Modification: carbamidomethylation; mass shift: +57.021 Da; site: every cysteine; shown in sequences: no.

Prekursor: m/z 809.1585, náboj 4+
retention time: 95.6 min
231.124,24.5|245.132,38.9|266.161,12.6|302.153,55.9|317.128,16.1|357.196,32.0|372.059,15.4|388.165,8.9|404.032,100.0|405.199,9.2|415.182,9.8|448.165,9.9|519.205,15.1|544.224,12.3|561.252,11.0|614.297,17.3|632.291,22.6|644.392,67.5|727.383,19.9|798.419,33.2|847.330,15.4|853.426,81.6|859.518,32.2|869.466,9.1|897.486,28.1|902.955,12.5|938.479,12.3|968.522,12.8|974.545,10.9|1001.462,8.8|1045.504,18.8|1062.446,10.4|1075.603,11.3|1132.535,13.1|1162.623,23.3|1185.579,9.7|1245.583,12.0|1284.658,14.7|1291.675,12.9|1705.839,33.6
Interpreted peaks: 644.392 -> y5; 859.518 -> y7; 974.545 -> y8; 1075.603 -> y9; 1162.623 -> y10; 1291.675 -> y11; 1705.839 -> y15; 853.426 -> y15 2+; 902.955 -> y16 2+; 938.479 -> y17 2+; 245.132 -> b2; 302.153 -> b3; 561.252 -> b5; 632.291 -> b6; 1245.583 -> b11; 415.182 -> b4-H2O; 544.224 -> b5-NH3; 317.128 -> internal-GMQ; 357.196 -> internal-PMK; 388.165 -> internal-GMQA; 448.165 -> internal-MGMQ; 614.297 -> internal-PMKEQ; 727.383 -> internal-PMKEQI
Call: IMGMQAPMKEQIAVPTSEESTDSKPLMKR
Assignment confidence: near certain, 99%
Could also be: none in contention
Monoisotopic mass: 3232.5964 Da | Share of listed intensity explained: 62% | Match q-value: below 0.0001 | Protein match: Uncharacterized protein (LtaPh_3637500, A0A640KV49) | Measured neutral mass: 3232.605 Da | Residues whose order the peaks leave open: I1-M2, M4-Q5, P7-Q11, P15-E18, S23-K24, P25-R29

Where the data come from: Organisms in this study: Leishmania tarentolae and Trypanosoma cruzi cruzi. Peptides were produced with trypsin as the protease. Instrument = Q Exactive; fragmentation = HCD.